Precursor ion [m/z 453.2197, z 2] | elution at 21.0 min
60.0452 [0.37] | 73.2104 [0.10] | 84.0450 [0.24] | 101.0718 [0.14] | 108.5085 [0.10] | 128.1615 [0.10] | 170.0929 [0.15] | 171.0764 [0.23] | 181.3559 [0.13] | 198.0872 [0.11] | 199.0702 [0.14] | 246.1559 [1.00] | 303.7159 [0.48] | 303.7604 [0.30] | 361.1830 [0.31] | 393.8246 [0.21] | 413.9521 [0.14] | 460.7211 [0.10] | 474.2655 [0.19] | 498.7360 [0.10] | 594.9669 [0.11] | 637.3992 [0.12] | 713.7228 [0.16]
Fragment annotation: {"246.1559": "y2 +AR", "361.1830": "y3 +D", "474.2655": "y4 +L", "198.0872": "b2-H2O", "199.0702": "b2-NH3", "101.0718": "a1", "60.0452": "immonium S", "84.0450": "immonium Q-NH3"}
Proposed sequence: QSDTLDAR
Assignment confidence: probable, 90%
PTMs: none | Theoretical neutral mass: 904.4250 Da | Error: -0.2 ppm | Intensity explained: 50% | Protein match: Large ribosomal subunit assembly factor BipA (bipA, A0A3F3H0F6) | Species: Fructobacillus tropaeoli | Observed mass: 904.425 Da

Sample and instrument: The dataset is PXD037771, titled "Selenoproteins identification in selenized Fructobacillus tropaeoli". The sample derives from Fructobacillus tropaeoli. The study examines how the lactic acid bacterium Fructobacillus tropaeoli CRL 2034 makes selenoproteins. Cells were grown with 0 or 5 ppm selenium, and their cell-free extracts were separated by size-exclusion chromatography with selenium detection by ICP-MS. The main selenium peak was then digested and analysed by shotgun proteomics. Sample details: strain: CRL 2034; material: cell-free extract; medium: MRSf; time: 24 h growth; extract: size-exclusion chromatography selenium peak fraction, trypsin digest. Protein digestion was performed with trypsin. Acquisition details: instrument Q Exactive HF, fragmentation HCD.